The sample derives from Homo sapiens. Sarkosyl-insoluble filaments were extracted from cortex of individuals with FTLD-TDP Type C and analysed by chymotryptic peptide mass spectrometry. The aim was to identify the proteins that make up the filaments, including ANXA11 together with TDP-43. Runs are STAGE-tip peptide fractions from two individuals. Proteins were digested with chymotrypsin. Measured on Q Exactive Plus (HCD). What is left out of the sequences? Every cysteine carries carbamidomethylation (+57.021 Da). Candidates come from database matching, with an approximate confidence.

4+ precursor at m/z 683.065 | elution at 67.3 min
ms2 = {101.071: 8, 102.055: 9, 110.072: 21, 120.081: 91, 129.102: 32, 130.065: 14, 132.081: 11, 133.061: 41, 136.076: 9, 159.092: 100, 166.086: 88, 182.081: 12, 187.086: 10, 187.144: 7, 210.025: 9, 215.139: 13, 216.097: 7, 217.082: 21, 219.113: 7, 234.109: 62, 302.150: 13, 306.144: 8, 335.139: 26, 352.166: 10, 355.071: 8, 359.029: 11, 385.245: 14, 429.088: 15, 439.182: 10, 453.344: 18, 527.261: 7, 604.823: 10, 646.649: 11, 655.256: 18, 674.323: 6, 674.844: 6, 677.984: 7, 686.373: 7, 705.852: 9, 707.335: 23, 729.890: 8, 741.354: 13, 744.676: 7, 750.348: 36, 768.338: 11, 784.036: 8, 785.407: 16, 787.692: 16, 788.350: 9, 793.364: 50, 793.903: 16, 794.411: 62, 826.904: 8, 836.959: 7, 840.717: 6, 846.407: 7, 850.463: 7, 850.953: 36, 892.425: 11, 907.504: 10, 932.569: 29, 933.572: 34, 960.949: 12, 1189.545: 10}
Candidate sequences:
  KEIRSQLESHSDQNMHQAEEWF: highly likely
PTMs: none; Intensity explained: 40%; Measured neutral mass: 2728.231 Da; Residues whose order the peaks leave open: K1-H10, S11-D12, Q13-N14, Q17-A18
Marked peaks:
| m/z | ion |
|---|---|
| 101.071 | imm Q |
| 102.055 | imm E |
| 110.072 | imm H |
| 120.081 | imm F |
| 159.092 | imm W |
| 166.086 | y(1)+ |
| 352.166 | y(2)+ |
| 604.823 | b(10)++ |
| 705.852 | b(12)++ |
| 707.335 | b(18)+++ |
| 750.348 | b(19)+++ |
| 793.364 | b(20)+++ |
| 826.904 | b(14)++ |
| 892.425 | b(15)++ |
| 960.949 | b(16)++ |
| 1189.545 | b(20)++ |